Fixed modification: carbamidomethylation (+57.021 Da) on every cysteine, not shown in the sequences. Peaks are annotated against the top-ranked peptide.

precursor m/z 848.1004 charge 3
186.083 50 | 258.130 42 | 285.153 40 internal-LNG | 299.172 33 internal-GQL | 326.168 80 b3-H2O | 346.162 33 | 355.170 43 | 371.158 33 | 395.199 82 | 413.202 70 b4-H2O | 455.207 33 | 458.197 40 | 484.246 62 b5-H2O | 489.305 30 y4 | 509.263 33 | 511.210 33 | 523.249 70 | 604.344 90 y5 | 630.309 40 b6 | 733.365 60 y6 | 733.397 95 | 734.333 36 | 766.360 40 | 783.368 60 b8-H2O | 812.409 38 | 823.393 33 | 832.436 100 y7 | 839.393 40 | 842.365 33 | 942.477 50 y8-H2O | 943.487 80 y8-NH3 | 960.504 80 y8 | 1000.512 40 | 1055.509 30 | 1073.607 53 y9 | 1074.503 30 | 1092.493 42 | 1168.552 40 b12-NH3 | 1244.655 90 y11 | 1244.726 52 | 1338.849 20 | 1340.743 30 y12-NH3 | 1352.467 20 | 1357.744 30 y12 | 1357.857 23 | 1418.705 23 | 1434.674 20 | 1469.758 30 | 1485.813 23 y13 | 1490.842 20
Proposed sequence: ETISAQNGAQGQLNGLQVEDLTQK 90%
Modified residues: none
Molecular formula: C105H176N32O41
Theoretical neutral mass: 2541.2671 Da
Explained intensity: 50%
Backbone bonds with an ion: 10 of 23
Precursor neutral mass: 2541.279 Da
Residues the ladder does not order: E1-Q6, N7-G11, N14-G15, L21-K24

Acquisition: Conditions of this sample: organism: Helicobacter pylori. Proteins were digested with trypsin.